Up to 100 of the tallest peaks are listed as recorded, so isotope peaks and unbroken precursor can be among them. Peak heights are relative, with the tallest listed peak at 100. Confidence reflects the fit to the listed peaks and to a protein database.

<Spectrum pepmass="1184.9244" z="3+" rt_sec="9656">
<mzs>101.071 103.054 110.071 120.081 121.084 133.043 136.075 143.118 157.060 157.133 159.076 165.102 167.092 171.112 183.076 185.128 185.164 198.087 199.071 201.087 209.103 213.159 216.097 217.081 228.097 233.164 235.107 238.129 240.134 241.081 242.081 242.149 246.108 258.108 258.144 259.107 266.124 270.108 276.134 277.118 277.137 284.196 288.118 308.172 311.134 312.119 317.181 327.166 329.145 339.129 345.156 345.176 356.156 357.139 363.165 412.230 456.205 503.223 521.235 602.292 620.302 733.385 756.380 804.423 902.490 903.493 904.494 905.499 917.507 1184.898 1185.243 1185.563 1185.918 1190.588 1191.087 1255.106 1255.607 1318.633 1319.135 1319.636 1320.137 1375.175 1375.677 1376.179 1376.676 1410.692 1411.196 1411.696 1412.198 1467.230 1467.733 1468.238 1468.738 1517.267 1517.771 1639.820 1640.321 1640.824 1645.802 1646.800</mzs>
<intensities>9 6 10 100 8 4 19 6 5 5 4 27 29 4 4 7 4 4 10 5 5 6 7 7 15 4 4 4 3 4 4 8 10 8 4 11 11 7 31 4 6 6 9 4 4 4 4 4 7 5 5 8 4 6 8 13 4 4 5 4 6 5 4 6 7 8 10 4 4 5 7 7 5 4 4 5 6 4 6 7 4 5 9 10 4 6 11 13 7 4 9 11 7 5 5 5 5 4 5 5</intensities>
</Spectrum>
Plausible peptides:
1. FQSSAVLALQEASEAYLVGLFEDTNLC[Carbamidomethyl]AIH[Carbamidomethyl]AK, probability 35%
2. another sequence or form, probability 65%
Precursor neutral mass: 3551.751 Da
Ions assigned: 101.071 = imm Q; 110.071 = imm H; 120.081 = imm F; 121.084 = imm F M+1; 133.043 = imm C(cam); 136.075 = imm Y; 228.097 = internal SSA-H2O; 240.134 = internal SAV-H2O; 246.108 = internal SSA; 258.144 = internal SAV; 259.107 = b2-NH3; 270.108 = internal EAS-H2O; 276.134 = b2; 277.137 = b2 M+1; 284.196 = internal AVL; 288.118 = internal EAS; 311.134 = internal QEA-H2O; 329.145 = internal QEA; 345.156 = b3-H2O; 345.176 = internal SSAV; 363.165 = b3; 412.230 = y3; 503.223 = b5-H2O; 521.235 = b5; 602.292 = b6-H2O; 620.302 = b6; 733.385 = b7; 756.380 = y6; 804.423 = b8; 917.507 = b9; 1318.633 = y23^2; 1319.135 = y23^2 M+1; 1319.636 = y23^2 M+2; 1320.137 = y23^2 M+3; 1375.175 = y24^2; 1375.677 = y24^2 M+1; 1376.179 = y24^2 M+2; 1376.676 = y24^2 M+3; 1410.692 = y25^2; 1411.196 = y25^2 M+1; 1411.696 = y25^2 M+2; 1412.198 = y25^2 M+3; 1467.230 = y26^2; 1467.733 = y26^2 M+1; 1468.238 = y26^2 M+2; 1468.738 = y26^2 M+3; 1645.802 = y14; 1646.800 = y14 M+1

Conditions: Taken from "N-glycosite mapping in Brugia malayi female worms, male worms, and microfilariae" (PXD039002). Origin (species): Brugia malayi. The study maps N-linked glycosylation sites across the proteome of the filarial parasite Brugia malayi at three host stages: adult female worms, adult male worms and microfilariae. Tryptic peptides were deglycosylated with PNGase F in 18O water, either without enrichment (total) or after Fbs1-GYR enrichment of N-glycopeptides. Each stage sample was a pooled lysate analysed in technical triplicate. Sample details: material: microfilariae; time: microfilariae; treatment: PNGase F deglycosylation in 18O water; extract: total tryptic peptides (no enrichment). Digestion enzyme: trypsin. The fragmentation method was HCD, and the measurements were made on Q Exactive.